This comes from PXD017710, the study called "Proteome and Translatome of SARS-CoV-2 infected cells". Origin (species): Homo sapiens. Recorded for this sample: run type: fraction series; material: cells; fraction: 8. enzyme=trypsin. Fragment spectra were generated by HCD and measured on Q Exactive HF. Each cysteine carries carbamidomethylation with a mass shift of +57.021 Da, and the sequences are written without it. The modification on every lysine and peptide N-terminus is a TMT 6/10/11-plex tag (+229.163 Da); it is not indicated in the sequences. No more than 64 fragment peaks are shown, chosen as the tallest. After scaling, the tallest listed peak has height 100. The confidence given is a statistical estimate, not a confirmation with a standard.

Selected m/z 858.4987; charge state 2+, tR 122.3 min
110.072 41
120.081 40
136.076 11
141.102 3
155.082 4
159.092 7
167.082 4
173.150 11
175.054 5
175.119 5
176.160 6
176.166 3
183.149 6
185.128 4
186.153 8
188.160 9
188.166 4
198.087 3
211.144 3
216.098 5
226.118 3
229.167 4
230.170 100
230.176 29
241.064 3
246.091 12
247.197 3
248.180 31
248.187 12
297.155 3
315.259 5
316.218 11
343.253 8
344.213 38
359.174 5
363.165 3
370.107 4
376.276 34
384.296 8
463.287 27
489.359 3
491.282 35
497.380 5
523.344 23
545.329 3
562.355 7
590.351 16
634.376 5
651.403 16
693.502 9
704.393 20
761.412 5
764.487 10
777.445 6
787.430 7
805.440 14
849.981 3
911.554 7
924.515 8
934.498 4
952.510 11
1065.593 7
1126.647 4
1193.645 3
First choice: NFVNTFIQFK, 0.99
Modified residues: only the fixed ones
Theoretical neutral mass: 1714.9812 Da
Mass error: +0.9 ppm
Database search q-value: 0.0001
Measured neutral mass: 1714.983 Da
Order not fixed by the main ion series: none
Fragment annotation: 120.081 imm. F, 198.087 int(NT-H2O), 216.098 int(NT), 230.170 intact tag, 316.218 a1, 344.213 b1, 363.165 int(NTF), 376.276 y1, 463.287 a2, 491.282 b2, 523.344 y2, 562.355 a3, 590.351 b3, 634.376 y3-NH3, 651.403 y3, 704.393 b4, 764.487 y4, 777.445 a5, 787.430 b5-H2O, 805.440 b5, 849.981 prec-NH3 2+, 911.554 y5, 924.515 a6, 934.498 b6-H2O, 952.510 b6, 1065.593 b7, 1126.647 y7, 1193.645 b8